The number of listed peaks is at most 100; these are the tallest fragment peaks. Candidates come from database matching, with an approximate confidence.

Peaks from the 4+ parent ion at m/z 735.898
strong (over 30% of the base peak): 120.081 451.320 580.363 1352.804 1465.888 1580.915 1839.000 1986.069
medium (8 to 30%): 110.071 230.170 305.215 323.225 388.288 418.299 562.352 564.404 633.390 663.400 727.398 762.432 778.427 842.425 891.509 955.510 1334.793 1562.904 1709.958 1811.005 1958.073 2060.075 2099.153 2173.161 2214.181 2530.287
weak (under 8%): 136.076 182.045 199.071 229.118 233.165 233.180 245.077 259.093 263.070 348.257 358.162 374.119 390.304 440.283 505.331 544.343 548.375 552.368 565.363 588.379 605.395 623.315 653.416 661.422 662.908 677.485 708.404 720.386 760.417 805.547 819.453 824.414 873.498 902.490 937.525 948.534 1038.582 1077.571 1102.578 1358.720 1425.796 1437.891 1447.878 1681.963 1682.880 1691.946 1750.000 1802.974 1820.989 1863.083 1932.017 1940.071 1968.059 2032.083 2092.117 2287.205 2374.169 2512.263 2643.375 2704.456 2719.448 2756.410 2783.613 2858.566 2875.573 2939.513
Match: [+304.2071]-ISGAEGTK[+304.2071]LDEEFLDM[+15.9949]EK[+304.2071]
Chance of being right: 0.99
Mods: a TMTpro tag on the N-terminus, a TMTpro tag on K8, oxidation on M16 and a TMTpro tag on K18
Chemical formula: C110[13C]21H213N23[15N]6O43S
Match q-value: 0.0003
Protein: Endophilin-A3 (Sh3gl3, O35180)
Order not fixed by the main ion series: T7-K8
What each peak is: 120.081 = imm F | 229.118 = internal LD | 245.077 = internal DE | 259.093 = internal EE | 263.070 = internal DM[+15.9949] | 305.215 = intact tag | 358.162 = internal LDE | 374.119 = internal DEE | 390.304 = a1 | 418.299 = b1 | 451.320 = y1 | 505.331 = b2 | 544.343 = b3-18 | 562.352 = b3 | 580.363 = y2 | 605.395 = a4 | 633.390 = b4 | 661.422 = internal K[+304.2071]LD | 663.400 = y3-64 | 727.398 = y3 | 762.432 = b5 | 778.427 = y4-64 | 819.453 = b6 | 824.414 = y4-18 | 842.425 = y4 | 891.509 = y5-64 | 902.490 = b7-18 | 955.510 = y5 | 1038.582 = y6-64 | 1102.578 = y6 | 1334.793 = b8-18 | 1352.804 = b8 | 1437.891 = a9 | 1447.878 = b9-18 | 1465.888 = b9 | 1562.904 = b10-18 | 1580.915 = b10 | 1681.963 = a11 | 1691.946 = b11-18 | 1709.958 = b11 | 1811.005 = a12 | 1820.989 = b12-18 | 1839.000 = b12 | 1958.073 = a13 | 1968.059 = b13-18 | 1986.069 = b13 | 2099.153 = b14 | 2214.181 = b15

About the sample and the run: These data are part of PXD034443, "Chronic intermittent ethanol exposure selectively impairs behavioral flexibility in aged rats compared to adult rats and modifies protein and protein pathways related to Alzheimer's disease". Taxon: Rattus norvegicus. Conditions of this sample: material: hippocampus; time: young adult (8 weeks old at start); tmt mix: ethanol gavage and water gavage rats; fraction: 19. Enzyme: trypsin. Spectra from Q Exactive HF.